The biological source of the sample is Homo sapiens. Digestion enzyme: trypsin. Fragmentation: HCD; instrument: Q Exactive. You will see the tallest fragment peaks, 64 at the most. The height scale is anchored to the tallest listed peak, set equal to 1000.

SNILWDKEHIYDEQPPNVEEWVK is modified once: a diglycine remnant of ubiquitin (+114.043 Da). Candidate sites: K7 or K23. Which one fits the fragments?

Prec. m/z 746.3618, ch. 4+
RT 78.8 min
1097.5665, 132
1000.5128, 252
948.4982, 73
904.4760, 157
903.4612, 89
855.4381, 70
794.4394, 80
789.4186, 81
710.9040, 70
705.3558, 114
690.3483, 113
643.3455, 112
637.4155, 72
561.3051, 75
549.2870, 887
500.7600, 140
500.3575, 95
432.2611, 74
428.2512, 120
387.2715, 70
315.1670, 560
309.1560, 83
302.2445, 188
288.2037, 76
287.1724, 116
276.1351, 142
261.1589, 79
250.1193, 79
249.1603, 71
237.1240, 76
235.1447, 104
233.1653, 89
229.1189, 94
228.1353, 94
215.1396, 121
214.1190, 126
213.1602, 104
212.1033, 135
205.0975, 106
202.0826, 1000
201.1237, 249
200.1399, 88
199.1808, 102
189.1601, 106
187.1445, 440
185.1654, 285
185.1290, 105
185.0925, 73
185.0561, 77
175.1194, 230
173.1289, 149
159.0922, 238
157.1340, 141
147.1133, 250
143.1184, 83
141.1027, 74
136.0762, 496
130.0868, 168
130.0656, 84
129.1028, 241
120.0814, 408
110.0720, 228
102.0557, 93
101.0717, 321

Modification site K7, peptide SNILWDK[GG]EHIYDEQPPNVEEWVK. A modification at K7 accounts for y1 at 147.1133, y9 2+ at 549.2870 and y8 at 1000.5128, whereas one at K23 does not.

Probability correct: 99%
Assignments: 101.0717 immonium Q, 102.0557 immonium E, 110.0720 immonium H, 129.1028 y1-H2O, 130.0868 y1-NH3, 136.0762 immonium Y, 147.1133 y1, 159.0922 immonium W, 185.0561 b2-NH3, 200.1399 int(NI-CO), 201.1237 int(VE-CO), 202.0826 b2, 212.1033 int(PN), 214.1190 int(NV), 228.1353 int(NI), 229.1189 int(VE), 287.1724 a3, 309.1560 int(PPN), 315.1670 b3, 428.2512 b4, 432.2611 y3, 500.7600 y8 2+, 549.2870 y9 2+, 561.3051 y4, 690.3483 y5, 789.4186 y6, 903.4612 y7, 1000.5128 y8, 1097.5665 y9